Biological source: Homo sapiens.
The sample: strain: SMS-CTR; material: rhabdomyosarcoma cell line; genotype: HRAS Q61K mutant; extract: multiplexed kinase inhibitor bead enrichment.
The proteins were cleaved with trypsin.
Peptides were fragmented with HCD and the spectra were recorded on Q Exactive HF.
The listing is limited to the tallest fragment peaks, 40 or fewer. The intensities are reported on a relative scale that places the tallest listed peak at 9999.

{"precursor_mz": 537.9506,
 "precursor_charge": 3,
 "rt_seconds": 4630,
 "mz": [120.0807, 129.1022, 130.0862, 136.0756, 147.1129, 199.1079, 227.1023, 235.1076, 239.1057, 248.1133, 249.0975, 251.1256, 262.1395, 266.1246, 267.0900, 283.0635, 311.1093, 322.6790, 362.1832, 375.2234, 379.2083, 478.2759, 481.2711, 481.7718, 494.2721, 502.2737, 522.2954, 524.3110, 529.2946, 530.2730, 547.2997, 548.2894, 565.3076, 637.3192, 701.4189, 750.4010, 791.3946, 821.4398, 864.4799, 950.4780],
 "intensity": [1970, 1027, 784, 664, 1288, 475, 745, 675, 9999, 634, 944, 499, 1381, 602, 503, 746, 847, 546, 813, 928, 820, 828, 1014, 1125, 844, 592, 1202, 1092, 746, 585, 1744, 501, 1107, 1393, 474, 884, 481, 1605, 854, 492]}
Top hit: QHLVSPEALDFLDK
Estimated confidence: 0.99
Mods: none
Elemental formula: C73H114N18O23
Mass error: -0.3 ppm
Bond coverage: 12 of 13
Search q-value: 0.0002
Measured neutral mass: 1610.830 Da
Peptide ends: one end was not made by the enzyme
Residues whose order the peaks leave open: Q1-H2
Fragment ions: 120.08 immonium F, 129.10 y1-H2O, 130.09 y1-NH3, 147.11 y1, 199.11 internal-PE-CO, 227.10 internal-PE, 248.11 b2-H2O, 249.10 b2-NH3, 262.14 y2, 266.12 b2, 322.68 b6-H2O(2+), 362.18 b3-NH3, 375.22 y3, 379.21 b3, 478.28 b4, 522.30 y4, 547.30 b5-H2O, 565.31 b5, 637.32 y5, 750.40 y6, 821.44 y7, 950.48 y8